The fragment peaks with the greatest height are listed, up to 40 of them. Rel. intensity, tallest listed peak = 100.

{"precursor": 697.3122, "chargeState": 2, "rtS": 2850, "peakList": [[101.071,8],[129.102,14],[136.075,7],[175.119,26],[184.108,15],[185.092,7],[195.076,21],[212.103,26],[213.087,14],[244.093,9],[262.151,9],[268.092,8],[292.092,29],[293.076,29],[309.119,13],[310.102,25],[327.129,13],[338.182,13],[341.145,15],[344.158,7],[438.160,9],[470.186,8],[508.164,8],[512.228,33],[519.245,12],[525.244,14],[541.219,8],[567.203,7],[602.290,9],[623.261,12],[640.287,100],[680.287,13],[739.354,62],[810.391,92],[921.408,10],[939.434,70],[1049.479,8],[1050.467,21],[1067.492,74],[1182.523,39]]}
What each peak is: 175.12 y1 +R; 338.18 y2 +Y; 512.23 y3 +C[+71.0371]; 640.29 y4 +Q; 739.35 y5 +V; 810.39 y6 +A; 939.43 y7 +E; 1067.49 y8 +Q; 1182.52 y9 +D; 212.10 b2 +NP; 327.13 b3 +D; 623.26 y4-NH3; 1049.48 y8-H2O; 1050.47 y8-NH3; 525.24 y8-H2O++; 195.08 b2-NH3; 309.12 b3-H2O; 310.10 b3-NH3; 438.16 b4-NH3; 567.20 b5-NH3; 184.11 a2; 185.09 internal-PD-CO; 213.09 internal-PD; 244.09 internal-DQ; 341.15 internal-PDQ; 470.19 internal-PDQE; 101.07 imm Q; 136.08 imm Y
Plausible peptides:
1. NPDQEAVQC[+71.0371]YR - 90%
Precursor mass error: +0.5 ppm
Explained intensity: 83%
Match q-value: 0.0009
Source protein: Lactase/phlorizin hydrolase (Lct, F8VPT3)
Organism: Mus musculus
Neutral mass: 1392.610 Da
Residues the ladder does not order: N1-P2

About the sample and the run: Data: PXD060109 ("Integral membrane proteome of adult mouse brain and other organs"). Sampled organism(s): Mus musculus. Membrane preparations extracted with 100 mM Na2CO3 pH 11, pellets solubilized in ComplexioLyte91, short SDS-PAGE, in-gel tryptic digestion; nanoLC C18 reversed-phase, LTQ Orbitrap XL (also Q Exactive HF-X), label-free quantification. Sample conditions: genotype: wild type; material: intestine; extract: integral membrane fraction (carbonate-extracted); time: adult. Enzyme: trypsin.